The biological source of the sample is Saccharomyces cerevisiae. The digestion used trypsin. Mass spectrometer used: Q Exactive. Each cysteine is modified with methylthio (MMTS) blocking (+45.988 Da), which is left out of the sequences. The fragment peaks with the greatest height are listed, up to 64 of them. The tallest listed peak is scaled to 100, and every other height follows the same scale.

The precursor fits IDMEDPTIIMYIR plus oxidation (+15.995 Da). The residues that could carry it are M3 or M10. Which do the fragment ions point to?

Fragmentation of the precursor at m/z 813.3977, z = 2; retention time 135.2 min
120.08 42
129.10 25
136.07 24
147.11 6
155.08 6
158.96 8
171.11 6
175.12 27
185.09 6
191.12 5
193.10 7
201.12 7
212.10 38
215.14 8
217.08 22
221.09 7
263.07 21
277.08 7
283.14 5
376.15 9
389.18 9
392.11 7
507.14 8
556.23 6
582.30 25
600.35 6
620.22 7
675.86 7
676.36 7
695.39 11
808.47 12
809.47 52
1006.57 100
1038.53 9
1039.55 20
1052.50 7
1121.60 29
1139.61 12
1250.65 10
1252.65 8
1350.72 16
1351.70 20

M3 bears the modification, and the peptide is IDM(+15.99)EDPTIIMYIR. Evidence: y4 at 582.30, y8 at 1006.57 and y9 at 1121.60. Fits M3. Does not fit M10.

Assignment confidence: confident
Fragment matches: {"y8": 1006.57, "y9": 1121.60, "y1": 175.12, "y4": 582.30, "imm Y": 136.07, "y6": 808.47, "y5": 695.39, "b3": 376.15, "internal-DM(+15.99)ED": 507.14, "internal-DM(+15.99)E": 392.11, "a2": 201.12, "b5": 620.22}